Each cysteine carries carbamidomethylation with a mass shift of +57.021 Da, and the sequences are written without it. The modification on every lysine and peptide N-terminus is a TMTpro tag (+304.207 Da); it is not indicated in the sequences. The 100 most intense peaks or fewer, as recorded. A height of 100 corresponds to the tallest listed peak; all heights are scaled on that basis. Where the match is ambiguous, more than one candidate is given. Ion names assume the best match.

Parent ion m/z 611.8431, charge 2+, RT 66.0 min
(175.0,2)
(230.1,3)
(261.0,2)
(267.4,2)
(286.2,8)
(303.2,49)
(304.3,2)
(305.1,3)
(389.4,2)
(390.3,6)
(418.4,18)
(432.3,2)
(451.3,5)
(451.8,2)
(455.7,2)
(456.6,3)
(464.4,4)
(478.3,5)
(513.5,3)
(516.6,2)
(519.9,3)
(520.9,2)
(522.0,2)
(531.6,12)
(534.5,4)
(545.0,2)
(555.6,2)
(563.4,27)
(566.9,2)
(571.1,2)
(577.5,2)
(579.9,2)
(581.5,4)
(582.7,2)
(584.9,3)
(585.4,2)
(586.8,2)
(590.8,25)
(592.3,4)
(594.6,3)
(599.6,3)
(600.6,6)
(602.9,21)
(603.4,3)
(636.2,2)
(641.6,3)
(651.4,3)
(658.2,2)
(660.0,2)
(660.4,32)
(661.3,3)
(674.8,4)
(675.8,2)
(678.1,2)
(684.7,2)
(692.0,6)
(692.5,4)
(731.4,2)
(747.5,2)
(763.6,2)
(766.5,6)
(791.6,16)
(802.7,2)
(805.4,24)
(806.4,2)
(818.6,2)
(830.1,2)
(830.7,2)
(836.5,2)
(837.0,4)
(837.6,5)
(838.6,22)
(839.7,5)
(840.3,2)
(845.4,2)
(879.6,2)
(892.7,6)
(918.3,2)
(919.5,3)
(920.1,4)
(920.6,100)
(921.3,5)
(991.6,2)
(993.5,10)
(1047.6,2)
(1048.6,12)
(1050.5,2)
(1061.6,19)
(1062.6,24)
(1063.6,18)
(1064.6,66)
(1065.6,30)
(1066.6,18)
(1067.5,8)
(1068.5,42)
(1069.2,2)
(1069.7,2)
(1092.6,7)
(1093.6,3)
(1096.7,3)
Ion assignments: 286.2 is y2-17, 303.2 is y2, 390.3 is a1, 418.4 is b1, 432.3 is y3, 531.6 is b2, 563.4 is y4, 602.9 is parent-18(2+), 660.4 is b3, 661.3 is b3 iso1, 791.6 is b4, 805.4 is y6, 806.4 is y6 iso1, 920.6 is b5, 1048.6 is b6
Ranked matches:
- LIEMEQR: 99%
Modifications: only the fixed ones | Molecular formula: C46[13C]7H92N12[15N]2O16S | Share of listed intensity explained: 40% | Protein: Creatine kinase B-type (Ckb, Q04447) | Precursor neutral mass: 1221.672 Da | Termini: one end was not made by the enzyme | Residues whose order the peaks leave open: none

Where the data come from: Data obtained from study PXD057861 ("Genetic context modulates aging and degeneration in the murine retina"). Species of origin: Mus musculus. The sample: material: retina; mixed conditions: nine mouse strains at 4, 12 and 18 months, both sexes, plus pooled carrier channel. The protease here was trypsin. Spectra were acquired by CID fragmentation; the instrument was Orbitrap Eclipse. Fragment m/z values are accurate only to about 0.5.